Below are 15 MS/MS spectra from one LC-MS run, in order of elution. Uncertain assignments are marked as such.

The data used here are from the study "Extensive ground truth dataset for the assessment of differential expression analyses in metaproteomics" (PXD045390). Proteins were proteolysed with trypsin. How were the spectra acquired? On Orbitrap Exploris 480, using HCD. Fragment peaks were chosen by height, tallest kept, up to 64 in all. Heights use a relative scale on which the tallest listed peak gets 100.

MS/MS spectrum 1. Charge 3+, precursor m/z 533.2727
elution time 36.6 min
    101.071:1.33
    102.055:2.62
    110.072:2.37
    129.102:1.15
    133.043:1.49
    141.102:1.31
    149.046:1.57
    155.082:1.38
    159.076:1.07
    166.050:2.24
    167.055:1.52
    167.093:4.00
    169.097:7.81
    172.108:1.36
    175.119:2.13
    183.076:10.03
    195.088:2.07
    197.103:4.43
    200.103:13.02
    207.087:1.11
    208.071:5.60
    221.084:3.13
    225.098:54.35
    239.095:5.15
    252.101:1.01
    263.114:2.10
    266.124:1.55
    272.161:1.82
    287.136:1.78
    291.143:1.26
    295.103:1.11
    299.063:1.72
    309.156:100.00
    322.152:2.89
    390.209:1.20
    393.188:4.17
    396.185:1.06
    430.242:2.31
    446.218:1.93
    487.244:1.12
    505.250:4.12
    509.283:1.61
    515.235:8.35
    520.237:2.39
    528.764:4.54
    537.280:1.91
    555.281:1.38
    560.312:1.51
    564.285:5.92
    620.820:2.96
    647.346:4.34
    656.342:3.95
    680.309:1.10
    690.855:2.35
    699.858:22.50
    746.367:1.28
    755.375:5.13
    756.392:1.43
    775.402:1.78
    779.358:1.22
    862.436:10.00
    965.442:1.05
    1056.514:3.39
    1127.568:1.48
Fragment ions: -
Leading candidate: unidentified
Observed mass: 1596.796 Da

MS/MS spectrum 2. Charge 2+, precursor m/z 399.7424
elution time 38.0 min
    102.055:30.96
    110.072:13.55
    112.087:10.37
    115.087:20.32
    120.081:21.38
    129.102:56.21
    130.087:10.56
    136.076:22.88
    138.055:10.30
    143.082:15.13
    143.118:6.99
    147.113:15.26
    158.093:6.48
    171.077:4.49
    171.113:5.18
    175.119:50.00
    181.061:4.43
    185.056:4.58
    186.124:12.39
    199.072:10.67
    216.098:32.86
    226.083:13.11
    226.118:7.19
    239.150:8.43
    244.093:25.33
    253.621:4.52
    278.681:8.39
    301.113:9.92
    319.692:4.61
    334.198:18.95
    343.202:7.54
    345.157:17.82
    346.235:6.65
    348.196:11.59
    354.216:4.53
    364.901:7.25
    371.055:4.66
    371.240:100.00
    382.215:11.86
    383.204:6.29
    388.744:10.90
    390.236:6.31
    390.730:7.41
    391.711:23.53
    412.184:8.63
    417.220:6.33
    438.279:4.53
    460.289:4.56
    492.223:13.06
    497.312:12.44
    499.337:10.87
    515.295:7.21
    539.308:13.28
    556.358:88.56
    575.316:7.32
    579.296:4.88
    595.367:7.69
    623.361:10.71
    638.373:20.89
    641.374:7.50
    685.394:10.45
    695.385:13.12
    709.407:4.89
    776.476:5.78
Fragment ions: -
Leading candidate: no reliable match
Observed mass: 797.470 Da

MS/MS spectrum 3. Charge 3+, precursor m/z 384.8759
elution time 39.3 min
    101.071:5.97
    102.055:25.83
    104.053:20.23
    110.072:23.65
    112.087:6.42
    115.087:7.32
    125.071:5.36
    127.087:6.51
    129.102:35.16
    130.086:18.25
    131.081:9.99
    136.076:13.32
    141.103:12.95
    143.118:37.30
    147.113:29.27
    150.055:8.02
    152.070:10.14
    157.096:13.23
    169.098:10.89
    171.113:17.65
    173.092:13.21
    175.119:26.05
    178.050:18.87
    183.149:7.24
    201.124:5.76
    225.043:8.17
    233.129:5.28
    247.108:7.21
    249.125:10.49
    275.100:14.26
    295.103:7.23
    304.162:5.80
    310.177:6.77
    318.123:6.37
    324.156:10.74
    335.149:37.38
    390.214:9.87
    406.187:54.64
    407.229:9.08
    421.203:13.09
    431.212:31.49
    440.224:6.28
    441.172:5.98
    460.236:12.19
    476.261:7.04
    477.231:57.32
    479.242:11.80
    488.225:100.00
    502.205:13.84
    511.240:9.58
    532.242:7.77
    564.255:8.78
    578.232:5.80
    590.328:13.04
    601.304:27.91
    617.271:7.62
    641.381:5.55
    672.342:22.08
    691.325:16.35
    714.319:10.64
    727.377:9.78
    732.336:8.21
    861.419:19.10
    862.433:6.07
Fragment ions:
- y1 +R, 175.12
- y4 +GTG, 390.21
- y6 +LS, 590.33
- y7 +H, 727.38
- y9-NH3++, 476.26
- a2, 157.10
- Imm-Q, 101.07
- Imm-H, 110.07
- Imm-R-NH3, 112.09
Leading candidate: SPIQHLSGTGR (55%) or something unlisted (45%)
Observed mass: 1151.606 Da

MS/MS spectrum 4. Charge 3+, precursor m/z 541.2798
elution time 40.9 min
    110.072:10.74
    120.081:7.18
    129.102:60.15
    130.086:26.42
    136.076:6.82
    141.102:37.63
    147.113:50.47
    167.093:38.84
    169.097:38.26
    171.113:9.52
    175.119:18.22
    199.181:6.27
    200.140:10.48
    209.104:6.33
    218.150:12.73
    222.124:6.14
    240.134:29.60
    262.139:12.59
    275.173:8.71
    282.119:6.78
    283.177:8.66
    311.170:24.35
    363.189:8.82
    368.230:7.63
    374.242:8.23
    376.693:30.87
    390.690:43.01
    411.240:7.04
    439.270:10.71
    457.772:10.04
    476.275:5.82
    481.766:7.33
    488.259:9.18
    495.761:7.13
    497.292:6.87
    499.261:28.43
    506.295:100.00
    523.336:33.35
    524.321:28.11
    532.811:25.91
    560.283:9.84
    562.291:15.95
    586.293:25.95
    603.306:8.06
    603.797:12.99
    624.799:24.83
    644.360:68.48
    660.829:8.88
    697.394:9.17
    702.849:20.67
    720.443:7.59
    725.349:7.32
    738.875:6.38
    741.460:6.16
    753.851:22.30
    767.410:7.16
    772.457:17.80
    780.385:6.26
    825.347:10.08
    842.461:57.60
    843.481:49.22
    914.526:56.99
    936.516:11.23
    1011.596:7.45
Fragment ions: -
Leading candidate: none found
Observed mass: 1620.818 Da

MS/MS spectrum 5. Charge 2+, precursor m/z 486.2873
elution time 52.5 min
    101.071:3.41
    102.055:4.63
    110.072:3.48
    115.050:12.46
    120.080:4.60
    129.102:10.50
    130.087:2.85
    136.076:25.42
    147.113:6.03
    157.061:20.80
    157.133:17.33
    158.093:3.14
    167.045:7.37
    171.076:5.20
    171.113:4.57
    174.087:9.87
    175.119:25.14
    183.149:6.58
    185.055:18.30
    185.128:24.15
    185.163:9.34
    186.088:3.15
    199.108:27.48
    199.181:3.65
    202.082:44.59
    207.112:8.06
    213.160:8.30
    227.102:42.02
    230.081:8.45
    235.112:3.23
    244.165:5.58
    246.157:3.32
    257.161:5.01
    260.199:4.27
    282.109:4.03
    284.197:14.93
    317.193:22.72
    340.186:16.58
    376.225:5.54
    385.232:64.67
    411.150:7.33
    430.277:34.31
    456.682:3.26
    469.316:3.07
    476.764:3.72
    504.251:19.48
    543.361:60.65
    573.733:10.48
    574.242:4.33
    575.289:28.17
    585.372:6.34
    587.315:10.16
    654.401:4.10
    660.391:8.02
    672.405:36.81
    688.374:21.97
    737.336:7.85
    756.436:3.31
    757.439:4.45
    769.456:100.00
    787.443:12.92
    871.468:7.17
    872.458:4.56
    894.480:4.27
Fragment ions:
- y1 +R, 175.12
- y6, 504.25
- y7 +A, 575.29
- y8 +L, 688.37
- y9 +V, 787.44
- b2 +AI, 185.13
- b3 +V, 284.20
- y1-NH3, 158.09
- a2, 157.13
Leading candidate: AIVLAGGAGSR (80%) or something unlisted (20%)
Observed mass: 970.560 Da

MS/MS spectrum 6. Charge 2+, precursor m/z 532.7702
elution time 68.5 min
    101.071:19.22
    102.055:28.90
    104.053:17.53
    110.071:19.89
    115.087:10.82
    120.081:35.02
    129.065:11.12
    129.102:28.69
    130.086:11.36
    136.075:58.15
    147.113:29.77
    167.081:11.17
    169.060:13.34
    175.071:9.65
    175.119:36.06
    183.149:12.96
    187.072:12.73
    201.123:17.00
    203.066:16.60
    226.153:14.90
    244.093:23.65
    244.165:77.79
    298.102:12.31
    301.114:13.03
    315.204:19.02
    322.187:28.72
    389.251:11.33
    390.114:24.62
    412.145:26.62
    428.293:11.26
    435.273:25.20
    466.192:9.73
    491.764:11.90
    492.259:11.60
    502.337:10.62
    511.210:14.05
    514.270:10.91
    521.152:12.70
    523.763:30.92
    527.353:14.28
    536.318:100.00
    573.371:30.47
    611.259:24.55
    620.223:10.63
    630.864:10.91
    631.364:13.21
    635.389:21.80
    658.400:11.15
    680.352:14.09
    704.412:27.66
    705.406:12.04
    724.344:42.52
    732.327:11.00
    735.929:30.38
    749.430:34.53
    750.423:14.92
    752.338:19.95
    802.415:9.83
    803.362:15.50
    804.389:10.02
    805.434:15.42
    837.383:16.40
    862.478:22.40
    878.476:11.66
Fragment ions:
- y1 +R, 175.12
- y2 +F, 322.19
- y3 +I, 435.27
- y4 +T, 536.32
- y5 +V, 635.39
- y6 +N, 749.43
- y7 +E, 878.48
- b2 +EG, 187.07
- b2-H2O, 169.06
- b3-H2O, 298.10
- b4-H2O, 412.15
- b5-H2O, 511.21
- a1, 102.06
- prec-H2O++, 523.76
- int(GEN), 301.11
- Imm-F, 120.08
Leading candidate: EGENVTIFR (99%)
Chemical formula: C46H73N13O16 | Theoretical neutral mass: 1063.5298 Da | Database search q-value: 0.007 | Observed mass: 1063.526 Da
Probably co-isolated: SDGTMALITR/2 at m/z 532.77, with b2 203.07, y3 389.25, y4 502.34, y5 573.37, y6 704.41, y8 862.48

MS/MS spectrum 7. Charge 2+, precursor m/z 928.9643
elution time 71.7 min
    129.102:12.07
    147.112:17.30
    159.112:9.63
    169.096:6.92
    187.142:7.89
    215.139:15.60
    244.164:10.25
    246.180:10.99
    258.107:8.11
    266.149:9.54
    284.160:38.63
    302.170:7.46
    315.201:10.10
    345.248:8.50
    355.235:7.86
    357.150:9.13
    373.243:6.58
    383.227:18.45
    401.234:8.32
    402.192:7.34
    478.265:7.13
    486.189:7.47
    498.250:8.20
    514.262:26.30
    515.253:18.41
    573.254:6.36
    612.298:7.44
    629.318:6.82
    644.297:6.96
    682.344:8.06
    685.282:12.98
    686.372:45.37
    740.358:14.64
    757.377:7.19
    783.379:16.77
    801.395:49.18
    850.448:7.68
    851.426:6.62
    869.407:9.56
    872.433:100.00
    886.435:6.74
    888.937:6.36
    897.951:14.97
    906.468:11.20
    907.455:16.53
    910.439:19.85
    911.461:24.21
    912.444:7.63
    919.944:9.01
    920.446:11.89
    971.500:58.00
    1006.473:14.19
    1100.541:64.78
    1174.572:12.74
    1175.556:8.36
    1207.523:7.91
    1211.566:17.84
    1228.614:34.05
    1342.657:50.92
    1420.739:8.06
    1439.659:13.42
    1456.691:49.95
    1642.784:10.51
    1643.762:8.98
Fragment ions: -
Leading candidate: no confident match
Observed mass: 1855.914 Da

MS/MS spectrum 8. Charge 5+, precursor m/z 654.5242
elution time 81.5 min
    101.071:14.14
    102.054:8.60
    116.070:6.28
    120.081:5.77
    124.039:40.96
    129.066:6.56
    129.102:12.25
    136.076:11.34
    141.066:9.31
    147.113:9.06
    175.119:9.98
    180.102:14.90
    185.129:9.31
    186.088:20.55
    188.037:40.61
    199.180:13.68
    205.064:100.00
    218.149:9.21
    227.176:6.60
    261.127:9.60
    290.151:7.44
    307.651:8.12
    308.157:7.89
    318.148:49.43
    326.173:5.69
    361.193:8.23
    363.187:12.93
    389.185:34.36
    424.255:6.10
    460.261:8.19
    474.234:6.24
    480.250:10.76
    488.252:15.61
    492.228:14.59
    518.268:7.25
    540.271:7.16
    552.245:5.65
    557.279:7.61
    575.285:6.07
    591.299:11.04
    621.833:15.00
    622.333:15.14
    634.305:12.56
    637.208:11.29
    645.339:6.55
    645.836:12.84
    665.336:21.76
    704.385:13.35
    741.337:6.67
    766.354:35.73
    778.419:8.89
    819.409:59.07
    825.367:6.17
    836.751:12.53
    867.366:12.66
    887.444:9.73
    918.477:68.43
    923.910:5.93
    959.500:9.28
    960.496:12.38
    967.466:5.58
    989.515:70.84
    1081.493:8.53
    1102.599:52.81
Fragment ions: -
Leading candidate: unassigned
Observed mass: 3267.585 Da
Several fragments fit a peptide of similar m/z: GM[+15.9949]LAVDLVESEK/2 at m/z 653.83, with y1 147.11, b2 205.06, b3 318.15, y3 363.19, b4 389.19, b5 488.25, y4 492.23, y5 591.30, y6 704.39, y7 819.41, y8 918.48, y9 989.52, y10 1102.60

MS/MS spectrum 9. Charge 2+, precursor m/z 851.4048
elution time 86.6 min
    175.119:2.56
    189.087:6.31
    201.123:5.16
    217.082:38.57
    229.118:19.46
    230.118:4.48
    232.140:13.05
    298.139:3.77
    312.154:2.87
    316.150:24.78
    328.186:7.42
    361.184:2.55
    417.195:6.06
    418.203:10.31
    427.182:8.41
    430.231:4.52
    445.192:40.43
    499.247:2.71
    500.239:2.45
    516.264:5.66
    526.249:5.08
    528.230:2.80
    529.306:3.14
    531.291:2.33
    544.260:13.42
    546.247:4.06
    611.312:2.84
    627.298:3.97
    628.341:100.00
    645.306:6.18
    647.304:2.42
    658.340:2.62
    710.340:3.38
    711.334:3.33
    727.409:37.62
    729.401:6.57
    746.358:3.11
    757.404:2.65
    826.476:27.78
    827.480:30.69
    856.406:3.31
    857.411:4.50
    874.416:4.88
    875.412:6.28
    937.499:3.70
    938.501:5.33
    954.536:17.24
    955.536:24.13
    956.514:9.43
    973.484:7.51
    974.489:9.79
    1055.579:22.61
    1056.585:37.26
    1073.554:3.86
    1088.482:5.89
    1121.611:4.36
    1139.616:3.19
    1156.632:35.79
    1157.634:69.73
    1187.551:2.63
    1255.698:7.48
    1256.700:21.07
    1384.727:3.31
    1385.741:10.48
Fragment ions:
- y1 +R, 175.12
- y2 +G, 232.14
- y3 +E, 361.18
- b2 +TV, 201.12
- b6, 647.30
- b8 +ID, 875.41
Leading candidate: TVSFPDIDISHEEGR (35%) or GDGGRGERPSSGSGGRGR (20%) or something unlisted (45%)
The fragments do not clearly separate these candidates.
Observed mass: 1700.795 Da
Probably co-isolated: SEVEVTTQVVPLGEGR/2 at m/z 850.45, with b2 217.08, b3 316.15, y4 418.20, b4 445.19, y5 531.29, b5 544.26, y6 628.34, b6 645.31, y7 727.41, b7 746.36, y8 826.48, b8 874.42, y9 954.54, b9 973.48, y10 1055.58, y11 1156.63, y12 1255.70

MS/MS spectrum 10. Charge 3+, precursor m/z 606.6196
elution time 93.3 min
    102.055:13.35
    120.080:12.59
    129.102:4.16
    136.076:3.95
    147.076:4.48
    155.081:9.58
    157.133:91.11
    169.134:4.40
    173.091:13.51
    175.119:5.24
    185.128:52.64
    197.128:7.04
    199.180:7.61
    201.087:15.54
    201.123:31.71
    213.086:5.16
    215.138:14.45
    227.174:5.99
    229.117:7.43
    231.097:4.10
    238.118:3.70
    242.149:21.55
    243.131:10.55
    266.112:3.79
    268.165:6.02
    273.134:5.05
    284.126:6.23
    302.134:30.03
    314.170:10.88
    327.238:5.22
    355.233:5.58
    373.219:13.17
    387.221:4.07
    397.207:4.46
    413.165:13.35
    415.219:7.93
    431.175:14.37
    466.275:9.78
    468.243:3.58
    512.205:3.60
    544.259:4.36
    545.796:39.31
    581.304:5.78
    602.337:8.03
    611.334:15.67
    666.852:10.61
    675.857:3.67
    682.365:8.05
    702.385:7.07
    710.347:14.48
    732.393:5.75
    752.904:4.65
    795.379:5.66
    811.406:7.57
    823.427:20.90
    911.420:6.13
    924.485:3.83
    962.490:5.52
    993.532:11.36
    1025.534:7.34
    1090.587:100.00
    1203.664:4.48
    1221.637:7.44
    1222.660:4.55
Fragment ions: -
Leading candidate: no confident match
Observed mass: 1816.837 Da
Several fragments fit a peptide of similar m/z: ALETAEIPGIIEDYRK/3 at m/z 606.66, with b2 185.13, b3 314.17, b4 415.22, y3 466.28, y4 581.30, y5 710.35, y6 823.43, y8 993.53, y9 1090.59

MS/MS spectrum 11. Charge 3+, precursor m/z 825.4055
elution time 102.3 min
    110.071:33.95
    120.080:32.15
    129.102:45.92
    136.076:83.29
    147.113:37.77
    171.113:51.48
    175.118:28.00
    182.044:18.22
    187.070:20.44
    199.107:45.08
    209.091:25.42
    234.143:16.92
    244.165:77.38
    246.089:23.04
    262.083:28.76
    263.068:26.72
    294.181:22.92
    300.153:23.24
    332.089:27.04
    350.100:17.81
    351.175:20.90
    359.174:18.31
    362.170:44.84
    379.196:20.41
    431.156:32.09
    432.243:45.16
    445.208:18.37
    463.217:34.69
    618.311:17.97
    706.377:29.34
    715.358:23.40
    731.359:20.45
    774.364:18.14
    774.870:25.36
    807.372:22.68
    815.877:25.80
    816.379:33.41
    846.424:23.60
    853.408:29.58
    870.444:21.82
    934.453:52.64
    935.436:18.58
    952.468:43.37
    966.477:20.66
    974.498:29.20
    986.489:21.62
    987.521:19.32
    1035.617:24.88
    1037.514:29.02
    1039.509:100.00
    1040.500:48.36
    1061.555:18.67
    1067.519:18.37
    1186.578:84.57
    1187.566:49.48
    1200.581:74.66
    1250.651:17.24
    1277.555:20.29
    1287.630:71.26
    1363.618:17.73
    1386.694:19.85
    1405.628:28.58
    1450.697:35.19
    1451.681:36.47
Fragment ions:
- y1 +K, 147.11
- y2 +S, 234.14
- y4 +PT, 432.24
- y7 +DIW, 846.42
- y18++, 1039.51
- y1-H2O, 129.10
- y17-NH3++, 966.48
- b2-H2O, 209.09
- b4-H2O, 379.20
- a2, 199.11
- Imm-Y, 136.08
Leading candidate: EPIGEDESGNPVYLKDIWPTSK (60%) or something unlisted (40%)
Observed mass: 2473.195 Da

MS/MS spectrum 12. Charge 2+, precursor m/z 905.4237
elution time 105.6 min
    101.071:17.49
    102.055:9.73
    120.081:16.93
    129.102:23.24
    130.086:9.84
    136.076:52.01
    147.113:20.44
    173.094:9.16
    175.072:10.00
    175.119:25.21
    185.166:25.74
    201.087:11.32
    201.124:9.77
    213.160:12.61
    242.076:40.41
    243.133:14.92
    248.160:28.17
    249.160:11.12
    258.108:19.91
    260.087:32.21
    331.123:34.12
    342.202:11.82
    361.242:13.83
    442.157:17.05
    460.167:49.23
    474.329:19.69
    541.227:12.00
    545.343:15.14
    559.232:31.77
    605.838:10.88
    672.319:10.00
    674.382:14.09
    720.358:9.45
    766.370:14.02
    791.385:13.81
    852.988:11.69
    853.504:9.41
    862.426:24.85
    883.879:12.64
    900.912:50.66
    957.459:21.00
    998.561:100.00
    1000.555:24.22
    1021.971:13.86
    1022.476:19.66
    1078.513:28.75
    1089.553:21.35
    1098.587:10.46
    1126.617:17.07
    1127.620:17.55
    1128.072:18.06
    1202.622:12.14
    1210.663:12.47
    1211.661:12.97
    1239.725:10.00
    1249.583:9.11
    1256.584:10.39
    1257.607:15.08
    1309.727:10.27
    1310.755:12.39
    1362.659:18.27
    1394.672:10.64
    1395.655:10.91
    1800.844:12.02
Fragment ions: -
Leading candidate: unidentified
Observed mass: 1808.833 Da

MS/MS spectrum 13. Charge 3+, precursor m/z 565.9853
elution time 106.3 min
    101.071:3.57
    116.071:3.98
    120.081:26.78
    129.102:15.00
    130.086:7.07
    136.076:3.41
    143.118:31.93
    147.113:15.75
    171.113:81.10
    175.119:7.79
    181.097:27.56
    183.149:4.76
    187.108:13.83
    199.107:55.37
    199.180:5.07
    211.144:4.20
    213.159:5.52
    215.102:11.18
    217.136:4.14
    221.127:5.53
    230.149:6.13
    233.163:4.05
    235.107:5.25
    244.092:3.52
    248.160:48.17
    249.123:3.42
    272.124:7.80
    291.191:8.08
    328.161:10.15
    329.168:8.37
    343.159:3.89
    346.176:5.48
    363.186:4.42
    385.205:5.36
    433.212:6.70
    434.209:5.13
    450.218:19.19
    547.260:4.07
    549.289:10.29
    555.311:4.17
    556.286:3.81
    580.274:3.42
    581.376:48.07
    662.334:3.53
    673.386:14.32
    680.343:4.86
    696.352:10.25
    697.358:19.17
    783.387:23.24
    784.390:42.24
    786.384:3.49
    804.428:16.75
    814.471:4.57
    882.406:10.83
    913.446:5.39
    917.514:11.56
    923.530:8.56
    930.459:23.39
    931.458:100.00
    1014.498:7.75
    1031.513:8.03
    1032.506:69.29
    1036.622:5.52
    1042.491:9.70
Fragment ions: -
Leading candidate: unassigned
Observed mass: 1694.934 Da

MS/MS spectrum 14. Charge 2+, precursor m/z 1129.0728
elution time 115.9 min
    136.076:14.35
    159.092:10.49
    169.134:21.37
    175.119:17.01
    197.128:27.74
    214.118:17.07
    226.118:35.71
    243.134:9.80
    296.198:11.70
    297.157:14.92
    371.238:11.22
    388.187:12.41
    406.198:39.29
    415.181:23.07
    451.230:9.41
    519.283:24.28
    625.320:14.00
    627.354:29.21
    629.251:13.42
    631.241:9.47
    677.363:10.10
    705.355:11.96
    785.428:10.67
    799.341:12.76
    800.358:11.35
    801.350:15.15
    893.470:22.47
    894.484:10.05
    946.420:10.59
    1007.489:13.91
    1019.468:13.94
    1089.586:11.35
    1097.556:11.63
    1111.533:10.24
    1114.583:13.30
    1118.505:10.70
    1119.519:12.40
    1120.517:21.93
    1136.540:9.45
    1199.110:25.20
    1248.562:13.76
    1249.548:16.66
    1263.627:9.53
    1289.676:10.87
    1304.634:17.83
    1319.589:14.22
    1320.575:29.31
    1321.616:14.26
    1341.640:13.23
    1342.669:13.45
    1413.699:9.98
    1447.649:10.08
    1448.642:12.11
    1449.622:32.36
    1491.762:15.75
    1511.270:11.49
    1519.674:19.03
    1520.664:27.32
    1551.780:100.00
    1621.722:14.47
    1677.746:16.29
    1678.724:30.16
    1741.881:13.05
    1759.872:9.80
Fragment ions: -
Leading candidate: no peptide assigned
Observed mass: 2256.131 Da
Several fragments fit a peptide of similar m/z: ELYLWPINADQQGTPQQVR/2 at m/z 1128.57, with y1 175.12, b2 243.13, b3 406.20, b4 519.28, y5 627.35, y7 785.43, y14 1551.78

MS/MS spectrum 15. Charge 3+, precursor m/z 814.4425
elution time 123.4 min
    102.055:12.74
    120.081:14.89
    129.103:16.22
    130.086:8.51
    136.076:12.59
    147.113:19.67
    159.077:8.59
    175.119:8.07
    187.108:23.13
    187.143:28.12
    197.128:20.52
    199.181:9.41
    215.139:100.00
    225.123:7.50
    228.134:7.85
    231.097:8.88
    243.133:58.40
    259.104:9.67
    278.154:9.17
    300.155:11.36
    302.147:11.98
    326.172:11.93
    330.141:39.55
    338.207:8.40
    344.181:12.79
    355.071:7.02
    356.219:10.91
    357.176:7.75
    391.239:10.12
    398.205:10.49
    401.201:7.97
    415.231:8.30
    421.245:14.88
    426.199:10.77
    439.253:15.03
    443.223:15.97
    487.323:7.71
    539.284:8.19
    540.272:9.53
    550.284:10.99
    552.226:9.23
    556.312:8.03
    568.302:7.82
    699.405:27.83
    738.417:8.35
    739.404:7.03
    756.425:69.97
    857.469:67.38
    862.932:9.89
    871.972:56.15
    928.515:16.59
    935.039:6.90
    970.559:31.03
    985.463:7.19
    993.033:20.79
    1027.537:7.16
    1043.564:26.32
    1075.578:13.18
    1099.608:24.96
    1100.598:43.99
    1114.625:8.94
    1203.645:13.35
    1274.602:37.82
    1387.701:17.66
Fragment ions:
- y1 +K, 147.11
- y2 +M, 278.15
- y3 +L, 391.24
- y10, 1075.58
- y16++, 871.97
- y17++ +L, 928.52
- y18++ +E, 993.03
- y19++ +T, 1043.56
- b2 +EI, 243.13
- b3 +L, 356.22
- y1-H2O, 129.10
- y1-NH3, 130.09
- b2-H2O, 225.12
- b3-H2O, 338.21
- b4-H2O, 439.25
- b5-H2O, 568.30
- a1, 102.06
- a2, 215.14
- int(LTE-H2O), 326.17
- int(LTE), 344.18
Leading candidate: EILTELPEELAKDTGIQAVLMK (90%)
Chemical formula: C108H185N25O36S | Theoretical neutral mass: 2440.3135 Da | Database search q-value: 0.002 | Observed mass: 2440.306 Da